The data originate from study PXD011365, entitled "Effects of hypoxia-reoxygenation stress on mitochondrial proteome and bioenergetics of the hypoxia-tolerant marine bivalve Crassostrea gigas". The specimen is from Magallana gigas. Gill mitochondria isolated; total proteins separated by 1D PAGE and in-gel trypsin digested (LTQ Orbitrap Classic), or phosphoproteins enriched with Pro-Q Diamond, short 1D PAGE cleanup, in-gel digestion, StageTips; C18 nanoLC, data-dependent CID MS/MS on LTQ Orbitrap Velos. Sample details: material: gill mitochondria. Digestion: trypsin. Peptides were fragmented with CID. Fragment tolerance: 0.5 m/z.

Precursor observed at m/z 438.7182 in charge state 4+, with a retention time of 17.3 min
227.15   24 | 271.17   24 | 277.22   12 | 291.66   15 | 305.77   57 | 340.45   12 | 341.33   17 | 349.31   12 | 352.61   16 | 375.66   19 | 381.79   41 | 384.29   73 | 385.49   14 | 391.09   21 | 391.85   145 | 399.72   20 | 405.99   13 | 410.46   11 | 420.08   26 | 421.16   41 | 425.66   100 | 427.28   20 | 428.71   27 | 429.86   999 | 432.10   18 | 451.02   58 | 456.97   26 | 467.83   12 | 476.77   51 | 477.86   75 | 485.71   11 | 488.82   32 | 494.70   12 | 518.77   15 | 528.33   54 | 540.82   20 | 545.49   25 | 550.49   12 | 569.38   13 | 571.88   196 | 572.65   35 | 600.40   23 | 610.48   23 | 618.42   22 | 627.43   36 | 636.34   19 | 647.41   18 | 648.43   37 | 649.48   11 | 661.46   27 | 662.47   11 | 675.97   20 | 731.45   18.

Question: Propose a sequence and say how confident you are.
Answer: NRLPESTGDNKYTEK 99%

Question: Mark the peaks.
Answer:
271.17: b2
384.29: b3
385.49: b3 M+1
391.85: y6^2
399.72: b7^2
477.86: y8^2
528.33: y9^2
571.88: y10^2
610.48: b5

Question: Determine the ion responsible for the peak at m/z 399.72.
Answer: The ion at m/z 399.72 is b7^2, corresponding to the first 7 residues (NRLPEST), charge 2+.

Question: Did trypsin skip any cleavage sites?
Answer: 2, C-terminal to R2 and K11.